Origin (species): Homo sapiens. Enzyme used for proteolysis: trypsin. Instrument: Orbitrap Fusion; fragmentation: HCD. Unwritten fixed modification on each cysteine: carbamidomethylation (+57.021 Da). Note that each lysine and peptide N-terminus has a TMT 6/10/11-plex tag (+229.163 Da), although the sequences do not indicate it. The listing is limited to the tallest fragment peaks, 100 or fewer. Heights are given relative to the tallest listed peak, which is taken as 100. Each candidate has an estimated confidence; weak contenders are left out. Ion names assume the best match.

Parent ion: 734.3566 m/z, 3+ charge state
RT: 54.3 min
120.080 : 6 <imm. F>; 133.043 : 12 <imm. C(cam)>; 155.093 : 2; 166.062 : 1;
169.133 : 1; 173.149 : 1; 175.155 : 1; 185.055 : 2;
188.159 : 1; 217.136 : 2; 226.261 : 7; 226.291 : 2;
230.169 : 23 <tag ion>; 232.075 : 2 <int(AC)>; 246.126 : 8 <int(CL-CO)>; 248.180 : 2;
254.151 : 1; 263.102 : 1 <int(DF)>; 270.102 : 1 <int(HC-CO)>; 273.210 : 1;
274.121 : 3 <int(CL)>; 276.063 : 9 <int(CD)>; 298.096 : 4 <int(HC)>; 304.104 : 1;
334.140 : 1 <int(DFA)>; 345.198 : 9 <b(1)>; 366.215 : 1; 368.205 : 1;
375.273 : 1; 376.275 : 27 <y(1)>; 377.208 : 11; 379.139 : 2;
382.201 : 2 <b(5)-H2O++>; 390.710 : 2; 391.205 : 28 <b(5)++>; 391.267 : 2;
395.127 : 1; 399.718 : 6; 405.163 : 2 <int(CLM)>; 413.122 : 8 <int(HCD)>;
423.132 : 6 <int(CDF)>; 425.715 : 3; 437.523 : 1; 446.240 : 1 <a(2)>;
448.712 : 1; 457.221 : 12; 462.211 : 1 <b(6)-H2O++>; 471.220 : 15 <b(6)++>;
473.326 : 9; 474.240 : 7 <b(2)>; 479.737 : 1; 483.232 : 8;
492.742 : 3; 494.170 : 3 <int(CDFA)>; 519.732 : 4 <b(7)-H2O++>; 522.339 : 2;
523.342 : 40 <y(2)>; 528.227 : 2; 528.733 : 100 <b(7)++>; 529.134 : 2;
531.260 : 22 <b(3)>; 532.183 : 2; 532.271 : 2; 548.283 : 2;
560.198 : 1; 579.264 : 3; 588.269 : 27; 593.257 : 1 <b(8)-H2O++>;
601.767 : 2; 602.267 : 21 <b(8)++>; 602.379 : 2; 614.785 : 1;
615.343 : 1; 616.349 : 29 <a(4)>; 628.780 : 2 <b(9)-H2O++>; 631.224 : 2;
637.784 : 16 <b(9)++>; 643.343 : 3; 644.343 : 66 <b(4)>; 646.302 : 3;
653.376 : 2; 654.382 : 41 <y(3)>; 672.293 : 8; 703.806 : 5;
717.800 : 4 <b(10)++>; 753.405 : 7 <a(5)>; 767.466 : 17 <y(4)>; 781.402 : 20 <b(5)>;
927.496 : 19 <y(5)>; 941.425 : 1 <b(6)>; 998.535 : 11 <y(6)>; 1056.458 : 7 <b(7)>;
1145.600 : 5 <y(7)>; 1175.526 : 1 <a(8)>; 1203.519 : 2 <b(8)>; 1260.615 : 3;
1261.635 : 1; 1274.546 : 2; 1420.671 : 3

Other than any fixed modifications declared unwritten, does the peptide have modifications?
No, none.

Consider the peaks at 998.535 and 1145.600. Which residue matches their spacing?
The two peaks differ by 147.065; this matches phenylalanine (F), residue mass 147.068.

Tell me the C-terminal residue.
Lysine, i.e. K.

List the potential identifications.
DEGLHCDFACLMFK - 99%

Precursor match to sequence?
Theoretical m/z 734.3580; mass error -1.9 ppm.

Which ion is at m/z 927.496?
The ion y(5) gives the peak at m/z 927.496; it corresponds to the last 5 residues (CLMFK), charge 1+.

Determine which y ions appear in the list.
y1, y2, y3, y4, y5, y6 and y7.